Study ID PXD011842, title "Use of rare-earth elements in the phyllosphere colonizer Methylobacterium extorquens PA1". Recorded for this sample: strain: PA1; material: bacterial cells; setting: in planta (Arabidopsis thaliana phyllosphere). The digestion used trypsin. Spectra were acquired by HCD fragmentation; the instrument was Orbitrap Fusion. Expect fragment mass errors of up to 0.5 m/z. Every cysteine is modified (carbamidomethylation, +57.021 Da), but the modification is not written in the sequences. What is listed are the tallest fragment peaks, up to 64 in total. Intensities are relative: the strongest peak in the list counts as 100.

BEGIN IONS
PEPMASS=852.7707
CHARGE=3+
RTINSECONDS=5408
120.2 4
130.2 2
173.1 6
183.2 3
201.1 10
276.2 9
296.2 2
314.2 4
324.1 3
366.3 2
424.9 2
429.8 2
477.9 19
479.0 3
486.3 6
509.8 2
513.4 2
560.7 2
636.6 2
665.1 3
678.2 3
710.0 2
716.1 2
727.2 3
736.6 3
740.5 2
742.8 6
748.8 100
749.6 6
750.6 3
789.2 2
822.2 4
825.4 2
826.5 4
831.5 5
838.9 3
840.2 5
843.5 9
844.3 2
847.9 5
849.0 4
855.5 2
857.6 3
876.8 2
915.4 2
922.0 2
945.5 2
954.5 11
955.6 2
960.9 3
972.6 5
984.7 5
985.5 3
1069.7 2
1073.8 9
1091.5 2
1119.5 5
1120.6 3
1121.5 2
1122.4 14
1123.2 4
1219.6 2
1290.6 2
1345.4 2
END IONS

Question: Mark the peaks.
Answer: 276.2 y_2+ +TR; 954.5 y_8+; 477.9 y_8++; 513.4 y_9++ +A; 665.1 y_12++ +GFV; 1073.8 y_19++; 1122.4 y_20++ +P; 748.8 y_20+++; 201.1 b_2+ +SL; 314.2 b_3+ +L; 183.2 b_2-H2O+; 173.1 a_2+; 120.2 F immonium; 955.6 y_8+ isotope

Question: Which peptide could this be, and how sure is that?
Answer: SLLPPETTEFIGFVAPHEVSETR (prob. 99%)

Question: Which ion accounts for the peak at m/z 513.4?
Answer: The identity of the m/z 513.4 peak is y_9++: the last 9 residues (APHEVSETR), charge 2+.

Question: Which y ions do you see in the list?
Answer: y2, y8, y9, y12, y19 and y20.